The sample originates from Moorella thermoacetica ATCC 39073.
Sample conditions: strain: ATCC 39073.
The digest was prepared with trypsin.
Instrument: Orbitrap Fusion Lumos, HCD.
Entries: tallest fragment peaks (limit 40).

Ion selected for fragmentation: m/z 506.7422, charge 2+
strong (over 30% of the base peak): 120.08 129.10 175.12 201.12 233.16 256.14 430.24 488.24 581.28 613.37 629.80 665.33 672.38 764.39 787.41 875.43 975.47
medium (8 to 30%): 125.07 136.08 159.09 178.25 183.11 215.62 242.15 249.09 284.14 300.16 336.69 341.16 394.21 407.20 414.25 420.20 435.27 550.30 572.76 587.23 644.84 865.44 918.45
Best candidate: M(ox)TVDDLFR (secure)
PTMs: oxidation on M1
Explained intensity: 23%
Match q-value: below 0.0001
Measured neutral mass: 1011.470 Da
Order taken from the database: L6-F7
Identified fragments:
imm. F: 120.08
y1: 175.12
b2: 249.09
y3: 435.27
y4: 550.30
y5: 665.33
y6: 764.39
y7: 865.44
Another precursor seems to contribute: FLPWGMDGGKPGTR, charge 3, m/z 506.92; its peaks: y4 430.24, y7 672.38, y8 787.41, y9 918.45, y10 975.47